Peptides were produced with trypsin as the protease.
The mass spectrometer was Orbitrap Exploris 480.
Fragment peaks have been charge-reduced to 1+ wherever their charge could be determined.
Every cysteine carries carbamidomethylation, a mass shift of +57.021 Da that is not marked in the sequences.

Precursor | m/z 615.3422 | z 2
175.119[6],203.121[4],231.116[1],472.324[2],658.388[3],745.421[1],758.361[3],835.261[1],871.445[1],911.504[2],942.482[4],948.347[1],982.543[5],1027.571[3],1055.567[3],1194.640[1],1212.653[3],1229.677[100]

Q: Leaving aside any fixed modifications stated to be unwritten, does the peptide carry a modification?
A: None to report.

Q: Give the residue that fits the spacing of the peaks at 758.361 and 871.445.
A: Peak-to-peak difference 113.084; matches leucine or isoleucine (L/I), residue mass 113.084.

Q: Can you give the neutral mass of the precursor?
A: 1228.670 Da, calculated as (m/z − 1.00728) × 2.

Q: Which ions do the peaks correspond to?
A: 175.119 is y1 +R | 472.324 is y4 +IAI | 658.388 is y6 +GE | 231.116 is b2 +MV | 758.361 is b7 | 871.445 is b8 +I | 942.482 is b9 +A | 1055.567 is b10 +I | 911.504 is y8-NH3 | 982.543 is y9-NH3 | 203.121 is a2 | 1027.571 is a10 | 1229.677 is prec

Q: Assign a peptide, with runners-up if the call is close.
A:
* MVANRGEIAIR	99%

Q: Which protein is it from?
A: Pyruvate carboxylase, mitochondrial (PC, P11498), residues 41 to 51.

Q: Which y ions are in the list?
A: y1, y4 and y6.

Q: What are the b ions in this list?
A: b2, b7, b8, b9 and b10.